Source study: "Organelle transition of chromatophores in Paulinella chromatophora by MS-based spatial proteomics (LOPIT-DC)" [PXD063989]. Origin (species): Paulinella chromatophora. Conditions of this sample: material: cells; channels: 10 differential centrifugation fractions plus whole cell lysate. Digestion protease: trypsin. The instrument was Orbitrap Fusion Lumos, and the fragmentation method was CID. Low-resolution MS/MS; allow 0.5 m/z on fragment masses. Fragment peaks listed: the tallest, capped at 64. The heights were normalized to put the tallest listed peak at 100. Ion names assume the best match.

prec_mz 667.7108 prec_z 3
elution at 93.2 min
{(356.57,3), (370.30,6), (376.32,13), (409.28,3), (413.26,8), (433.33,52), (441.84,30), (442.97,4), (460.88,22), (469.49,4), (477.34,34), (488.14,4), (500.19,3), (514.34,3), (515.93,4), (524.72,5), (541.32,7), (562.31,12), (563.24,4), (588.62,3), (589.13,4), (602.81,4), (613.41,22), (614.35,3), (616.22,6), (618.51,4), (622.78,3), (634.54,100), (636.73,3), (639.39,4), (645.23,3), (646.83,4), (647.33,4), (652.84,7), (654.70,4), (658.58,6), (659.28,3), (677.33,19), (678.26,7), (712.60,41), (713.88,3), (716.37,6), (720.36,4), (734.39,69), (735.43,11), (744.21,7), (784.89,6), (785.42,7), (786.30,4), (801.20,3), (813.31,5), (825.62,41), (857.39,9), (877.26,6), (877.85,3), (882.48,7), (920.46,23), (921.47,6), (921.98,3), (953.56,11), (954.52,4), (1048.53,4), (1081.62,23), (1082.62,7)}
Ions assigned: 376.32: y1 | 433.33: y2 | 441.84: b7(2+) | 460.88: y6(2+) | 477.34: b8(2+) | 514.34: b3 | 524.72: y7(2+) | 541.32: b9(2+) | 562.31: y3 | 563.24: y3 13C | 613.41: b4 | 614.35: b4 13C | 634.54: b10(2+) | 677.33: y4 | 678.26: y4 13C | 712.60: b5 | 716.37: y5-H2O | 720.36: b12(2+) | 734.39: y5 | 735.43: y5 13C | 825.62: b6 | 882.48: b7 | 920.46: y6 | 921.47: y6 13C | 953.56: b8 | 954.52: b8 13C | 1048.53: y7 | 1081.62: b9 | 1082.62: b9 13C
Putative IDs:
1. (tmt)-ANVVVIGAQWGDEGK(tmt)	99%
Mass error: +0.4 ppm
Observed mass: 2000.111 Da